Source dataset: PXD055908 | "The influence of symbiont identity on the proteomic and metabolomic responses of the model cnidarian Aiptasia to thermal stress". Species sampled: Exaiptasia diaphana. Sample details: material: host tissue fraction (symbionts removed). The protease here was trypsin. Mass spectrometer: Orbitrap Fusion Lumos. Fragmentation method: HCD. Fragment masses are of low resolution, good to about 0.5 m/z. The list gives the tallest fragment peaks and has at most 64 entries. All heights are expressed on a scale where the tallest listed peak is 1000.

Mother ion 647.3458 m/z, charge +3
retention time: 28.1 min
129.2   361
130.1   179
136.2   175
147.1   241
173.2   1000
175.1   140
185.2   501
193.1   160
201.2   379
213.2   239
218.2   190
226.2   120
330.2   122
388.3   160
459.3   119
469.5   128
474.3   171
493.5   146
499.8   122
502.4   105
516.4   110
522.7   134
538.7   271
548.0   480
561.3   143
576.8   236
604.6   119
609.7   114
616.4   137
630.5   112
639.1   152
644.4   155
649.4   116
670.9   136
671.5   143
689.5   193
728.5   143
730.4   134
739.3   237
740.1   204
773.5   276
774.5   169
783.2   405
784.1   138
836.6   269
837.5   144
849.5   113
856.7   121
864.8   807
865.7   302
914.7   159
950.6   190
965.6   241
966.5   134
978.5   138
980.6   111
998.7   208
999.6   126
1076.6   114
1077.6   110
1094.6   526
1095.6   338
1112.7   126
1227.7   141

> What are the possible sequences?
IVYSHLDNPKEQEIVR
Posterior probability: 99%
Alternative assignments: none close

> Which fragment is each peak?
136.2 [imm. Y], 175.1 [y1], 185.2 [a2], 213.2 [b2], 493.5 [y12 3+], 499.8 [y8 2+], 516.4 [y4], 522.7 [y13 3+], 548.0 [y9-H2O 2+], 576.8 [y14 3+], 644.4 [y5], 670.9 [y11 2+], 739.3 [y12 2+], 773.5 [y6], 774.5 [y6 isotope], 783.2 [y13 2+], 864.8 [y14 2+], 998.7 [y8], 999.6 [y8 isotope], 1112.7 [y9], 1227.7 [y10]

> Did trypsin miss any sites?
Count: 1. Location: after K10.

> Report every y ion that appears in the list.
y1, y4, y5, y6, y8, y9, y10, y11, y12, y13 and y14.

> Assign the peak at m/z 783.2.
Ion: y13 2+. m/z: 783.2. Corresponds to the last 13 residues (SHLDNPKEQEIVR), charge 2+.